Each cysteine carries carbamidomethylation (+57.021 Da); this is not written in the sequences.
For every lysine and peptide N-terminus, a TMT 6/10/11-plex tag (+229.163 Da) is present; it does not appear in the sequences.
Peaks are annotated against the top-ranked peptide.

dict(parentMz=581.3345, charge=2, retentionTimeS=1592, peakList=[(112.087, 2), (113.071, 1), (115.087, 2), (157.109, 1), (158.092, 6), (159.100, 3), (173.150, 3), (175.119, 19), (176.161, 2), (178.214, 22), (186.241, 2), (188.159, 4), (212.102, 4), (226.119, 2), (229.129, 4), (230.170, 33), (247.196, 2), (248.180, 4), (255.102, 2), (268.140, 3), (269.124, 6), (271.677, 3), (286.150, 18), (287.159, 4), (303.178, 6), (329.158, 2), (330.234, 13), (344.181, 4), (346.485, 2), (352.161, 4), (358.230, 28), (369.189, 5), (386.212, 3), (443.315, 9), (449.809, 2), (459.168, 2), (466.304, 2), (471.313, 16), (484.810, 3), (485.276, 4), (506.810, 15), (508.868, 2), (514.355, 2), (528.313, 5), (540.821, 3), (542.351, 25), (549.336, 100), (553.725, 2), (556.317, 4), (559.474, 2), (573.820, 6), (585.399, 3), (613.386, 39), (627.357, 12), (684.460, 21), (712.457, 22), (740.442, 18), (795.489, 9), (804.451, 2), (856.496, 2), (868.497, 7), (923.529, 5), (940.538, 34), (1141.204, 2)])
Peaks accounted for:
m/z 175.12: y1 +R
m/z 303.18: y2 +Q
m/z 358.23: b1 +Q
m/z 471.31: b2 +I
m/z 542.35: b3 +A
m/z 613.39: b4 +A
m/z 712.46: b5 +V
m/z 157.11: y1-H2O
m/z 158.09: y1-NH3
m/z 286.15: y2-NH3
m/z 386.21: y3-CH4SO
m/z 556.32: y5-CH4SO
m/z 627.36: y6-CH4SO
m/z 740.44: y7-CH4SO
m/z 795.49: b6-CH4SO
m/z 330.23: a1
m/z 443.32: a2
m/z 514.36: a3
m/z 684.46: a5
m/z 549.34: prec-CH4SO++
m/z 112.09: R-NH3 immonium
m/z 230.17: whole tag
Proposed peptide: QIAAVM(+15.99)QR (prob. 0.99)
PTMs: oxidation on M6 | Precursor mass error: +0.5 ppm | Share of listed intensity explained: 68% | Bonds covered: 7 of 7 | Species: Mus musculus | Measured neutral mass: 1160.654 Da

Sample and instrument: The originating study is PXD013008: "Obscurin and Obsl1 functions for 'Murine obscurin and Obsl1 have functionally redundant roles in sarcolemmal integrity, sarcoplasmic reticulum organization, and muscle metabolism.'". The sample was prepared from Mus musculus. Recorded for this sample: run type: fraction series; material: soleus muscle. Cleavage enzyme: trypsin. Tandem mass spectra were obtained on LTQ Orbitrap Elite by means of HCD fragmentation.